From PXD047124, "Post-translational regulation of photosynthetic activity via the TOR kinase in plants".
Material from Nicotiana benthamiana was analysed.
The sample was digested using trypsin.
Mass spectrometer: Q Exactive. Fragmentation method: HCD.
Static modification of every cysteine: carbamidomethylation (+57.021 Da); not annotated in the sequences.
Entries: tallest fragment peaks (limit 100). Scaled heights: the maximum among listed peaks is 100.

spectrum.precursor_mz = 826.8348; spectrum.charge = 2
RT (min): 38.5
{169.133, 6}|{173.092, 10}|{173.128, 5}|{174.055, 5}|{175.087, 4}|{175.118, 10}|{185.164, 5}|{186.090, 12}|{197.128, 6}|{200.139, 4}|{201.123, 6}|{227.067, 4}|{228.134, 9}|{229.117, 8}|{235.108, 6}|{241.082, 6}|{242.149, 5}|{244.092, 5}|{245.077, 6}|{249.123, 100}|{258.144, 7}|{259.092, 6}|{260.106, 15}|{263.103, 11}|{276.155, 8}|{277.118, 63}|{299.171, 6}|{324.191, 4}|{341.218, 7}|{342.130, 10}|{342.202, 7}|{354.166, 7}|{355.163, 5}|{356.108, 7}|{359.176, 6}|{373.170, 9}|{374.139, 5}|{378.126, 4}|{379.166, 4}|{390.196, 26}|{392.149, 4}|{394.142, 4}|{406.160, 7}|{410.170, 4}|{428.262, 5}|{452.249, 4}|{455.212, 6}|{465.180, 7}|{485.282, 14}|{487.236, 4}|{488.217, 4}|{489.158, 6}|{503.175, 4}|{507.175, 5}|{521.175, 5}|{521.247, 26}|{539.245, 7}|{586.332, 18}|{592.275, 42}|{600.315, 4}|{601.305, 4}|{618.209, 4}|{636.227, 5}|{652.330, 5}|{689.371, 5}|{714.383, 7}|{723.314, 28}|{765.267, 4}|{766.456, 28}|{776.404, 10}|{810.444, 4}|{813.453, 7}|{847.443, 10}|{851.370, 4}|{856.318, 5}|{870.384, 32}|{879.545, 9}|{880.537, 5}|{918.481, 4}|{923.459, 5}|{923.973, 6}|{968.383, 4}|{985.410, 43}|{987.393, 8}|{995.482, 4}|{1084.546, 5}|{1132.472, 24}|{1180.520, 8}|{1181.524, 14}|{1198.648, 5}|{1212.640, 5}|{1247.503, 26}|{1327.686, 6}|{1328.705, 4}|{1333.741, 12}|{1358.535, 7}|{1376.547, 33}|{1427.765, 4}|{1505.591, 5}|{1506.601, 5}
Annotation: 276.155 -> y2 +EK, 390.196 -> y3 +N, 592.275 -> y5 +AM, 723.314 -> y6 +M, 870.384 -> y7 +F, 985.410 -> y8 +D, 1132.472 -> y9 +F, 1247.503 -> y10 +D, 1376.547 -> y11 +E, 1505.591 -> y12 +E, 277.118 -> b2 +FE, 406.160 -> b3 +E, 258.144 -> y2-H2O, 373.170 -> y3-NH3, 968.383 -> y8-NH3, 1358.535 -> y11-H2O, 503.175 -> b4-H2O, 765.267 -> b6-H2O, 249.123 -> a2, 227.067 -> int. ED-H2O, 235.108 -> int. DF-CO, 241.082 -> int. EE-H2O, 244.092 -> int. NE, 245.077 -> int. ED, 259.092 -> int. EE, 263.103 -> int. DF, 378.126 -> int. DFD, 394.142 -> int. DFM, 410.170 -> int. FDF, 465.180 -> int. DFMA, 507.175 -> int. EDFD, 1506.601 -> y12 M+1
Proposed peptide: FEEDFDFMAMNEK, probability 0.99
Modifications: none; Theoretical neutral mass: 1651.6534 Da; Precursor mass error: +1.0 ppm; Bond coverage: 10 of 12; Measured neutral mass: 1651.655 Da; Order not fixed by the main ion series: A9-M10, E12-K13